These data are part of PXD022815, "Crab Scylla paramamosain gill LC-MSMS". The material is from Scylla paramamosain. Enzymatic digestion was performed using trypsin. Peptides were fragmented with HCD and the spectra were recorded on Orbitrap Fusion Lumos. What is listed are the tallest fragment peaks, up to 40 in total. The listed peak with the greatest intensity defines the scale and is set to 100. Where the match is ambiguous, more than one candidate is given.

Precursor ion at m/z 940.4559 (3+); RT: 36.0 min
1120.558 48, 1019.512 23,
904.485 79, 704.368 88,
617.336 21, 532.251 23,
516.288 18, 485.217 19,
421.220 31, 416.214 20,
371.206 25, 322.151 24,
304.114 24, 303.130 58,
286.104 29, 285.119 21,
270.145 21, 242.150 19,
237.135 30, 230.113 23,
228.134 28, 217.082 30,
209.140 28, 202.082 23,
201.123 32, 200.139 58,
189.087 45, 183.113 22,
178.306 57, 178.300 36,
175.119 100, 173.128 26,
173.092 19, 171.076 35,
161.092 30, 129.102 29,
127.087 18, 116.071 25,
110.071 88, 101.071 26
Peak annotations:
175.12: y1
110.07: immonium H
704.37: y6
904.49: y8
200.14: int NI-CO
303.13: b3
1120.56: y10
189.09: b2
171.08: b2-H2O
201.12: int VT
237.14: int HV
217.08: int DT
161.09: a2
286.10: b3-NH3
209.14: int HV-CO
228.13: int NI
101.07: immonium Q
173.13: int VT-CO
371.21: y3-NH3
304.11: int TDS
230.11: int TQ
202.08: int SN
1019.51: y9
183.11: int VT-H2O
285.12: b3-H2O
617.34: y5
416.21: b4
242.15: int IQ
485.22: int VTM[+15.9949]H
173.09: int TA
516.29: y4
Proposed peptides:
* TSNIQVTM[+15.9949]HVEGDTAVTDSISTQNVR (prob. 0.90)
Mods: oxidation on M8
Chemical formula: C114H191N35O46S
Precursor error: +2.0 ppm
Matched intensity: 81%
Cleavages seen: 10 of 25
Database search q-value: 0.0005
Neutral mass: 2818.346 Da
Residues whose order the peaks leave open: T1-S2, Q5-V16, S19-I20, Q23-V25